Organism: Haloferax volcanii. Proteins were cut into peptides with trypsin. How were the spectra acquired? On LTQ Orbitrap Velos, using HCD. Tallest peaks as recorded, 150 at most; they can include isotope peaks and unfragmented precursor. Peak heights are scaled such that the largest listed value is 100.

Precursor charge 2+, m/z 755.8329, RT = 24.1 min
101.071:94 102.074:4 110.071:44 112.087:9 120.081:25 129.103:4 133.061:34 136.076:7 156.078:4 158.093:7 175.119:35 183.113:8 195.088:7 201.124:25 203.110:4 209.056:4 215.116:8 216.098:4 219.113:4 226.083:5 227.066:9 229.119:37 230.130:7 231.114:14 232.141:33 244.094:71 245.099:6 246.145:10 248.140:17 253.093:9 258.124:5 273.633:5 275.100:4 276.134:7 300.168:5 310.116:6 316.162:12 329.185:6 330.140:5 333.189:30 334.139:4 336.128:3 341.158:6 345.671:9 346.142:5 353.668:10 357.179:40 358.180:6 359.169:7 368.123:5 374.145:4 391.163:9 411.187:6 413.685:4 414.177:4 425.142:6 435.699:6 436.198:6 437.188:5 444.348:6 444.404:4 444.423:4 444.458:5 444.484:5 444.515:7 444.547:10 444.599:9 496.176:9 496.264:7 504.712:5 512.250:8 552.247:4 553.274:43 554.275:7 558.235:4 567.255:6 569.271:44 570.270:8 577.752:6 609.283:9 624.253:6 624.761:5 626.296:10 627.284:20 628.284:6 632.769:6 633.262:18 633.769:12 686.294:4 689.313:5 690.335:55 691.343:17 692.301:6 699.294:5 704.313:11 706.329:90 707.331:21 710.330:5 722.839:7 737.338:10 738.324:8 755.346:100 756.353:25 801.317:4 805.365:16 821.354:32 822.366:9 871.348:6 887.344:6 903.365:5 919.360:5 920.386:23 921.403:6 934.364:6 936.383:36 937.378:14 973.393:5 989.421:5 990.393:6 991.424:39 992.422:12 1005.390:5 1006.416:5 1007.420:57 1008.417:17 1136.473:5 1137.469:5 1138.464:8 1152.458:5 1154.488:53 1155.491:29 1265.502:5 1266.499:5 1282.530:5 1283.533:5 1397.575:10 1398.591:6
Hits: {"IDQFADDH[Oxidation]GYTGR": "65%"}
Peak annotations:
mz,ion
101.071,Q immonium
102.074,Q immonium iso1
110.071,H immonium
112.087,R-NH3 immonium
120.081,F immonium
136.076,Y immonium
158.093,y1-NH3
175.119,y1
201.124,a2
215.116,y2-NH3
216.098,int(DQ-CO)
219.113,int(FA)
229.119,b2
232.141,y2
244.094,int(DQ)
245.099,int(DQ) iso1
248.140,int(QF-CO)
276.134,int(QF)
316.162,y3-NH3
329.185,a3
333.189,y3
334.139,int(FAD)
353.668,y6++
357.179,b3
358.180,b3 iso1
374.145,int(H[Oxidation]GY)
391.163,int(DQF)
553.274,y5
554.275,y5 iso1
577.752,y10++
632.769,y11-H2O++
633.262,y11-NH3++
633.769,y11-NH3++ iso1
699.294,y12++
706.329,y6
707.331,y6 iso1
821.354,y7
919.360,y8-NH3
936.383,y8
937.378,y8 iso1
990.393,y9-NH3
1007.420,y9
1008.417,y9 iso1
1136.473,y10-H2O
1137.469,y10-NH3
1154.488,y10
1155.491,y10 iso1
1397.575,y12